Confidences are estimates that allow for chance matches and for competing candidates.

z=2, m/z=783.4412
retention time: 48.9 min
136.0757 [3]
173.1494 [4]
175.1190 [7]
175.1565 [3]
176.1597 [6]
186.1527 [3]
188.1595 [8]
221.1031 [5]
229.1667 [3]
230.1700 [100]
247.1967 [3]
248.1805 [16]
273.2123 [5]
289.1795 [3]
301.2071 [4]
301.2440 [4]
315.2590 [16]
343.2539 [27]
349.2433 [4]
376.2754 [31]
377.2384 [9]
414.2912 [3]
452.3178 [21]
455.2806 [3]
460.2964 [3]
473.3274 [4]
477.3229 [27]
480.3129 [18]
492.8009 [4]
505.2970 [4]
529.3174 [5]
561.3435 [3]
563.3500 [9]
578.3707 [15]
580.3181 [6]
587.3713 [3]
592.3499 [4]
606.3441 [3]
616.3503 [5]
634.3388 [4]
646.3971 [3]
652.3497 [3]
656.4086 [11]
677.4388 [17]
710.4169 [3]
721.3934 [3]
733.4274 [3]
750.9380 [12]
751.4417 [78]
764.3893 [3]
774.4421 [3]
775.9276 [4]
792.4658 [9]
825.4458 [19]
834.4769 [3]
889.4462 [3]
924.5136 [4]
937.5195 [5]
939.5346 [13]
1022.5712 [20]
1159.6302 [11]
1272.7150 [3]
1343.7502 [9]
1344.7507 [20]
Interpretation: [TMT6plex]-LHM[Oxidation]FDVTTK[TMT6plex] (99%)
Mods: a TMT 6/10/11-plex tag on the N-terminus, oxidation on M3 and a TMT 6/10/11-plex tag on K9
Chemical formula: C65[13C]8H118N14[15N]2O19S
Calculated mass: 1564.8689 Da
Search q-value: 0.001
Measured neutral mass: 1564.868 Da
Residues whose order the peaks leave open: none
What each peak is:
230.1700	intact tag
315.2590	a1
343.2539	b1
376.2754	y1
452.3178	a2
460.2964	y2-NH3
477.3229	y2
480.3129	b2
561.3435	y3-NH3
563.3500	b3-CH4SO
578.3707	y3
677.4388	y4
710.4169	b4-CH4SO
751.4417	precursor-CH4SO 2+
774.4421	precursor-H2O 2+
792.4658	y5
825.4458	b5-CH4SO
889.4462	b5
924.5136	b6-CH4SO
939.5346	y6
1022.5712	y7-CH4SO
1159.6302	y8-CH4SO

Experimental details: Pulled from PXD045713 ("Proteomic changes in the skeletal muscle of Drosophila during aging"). Source species: Drosophila melanogaster. Recorded for this sample: run type: fraction series; strain: w1118; material: thorax (skeletal muscle), male; mixed conditions: age 1 week and 8 weeks; fraction: 13. Cleavage enzyme: trypsin. Setup: Orbitrap Fusion, HCD.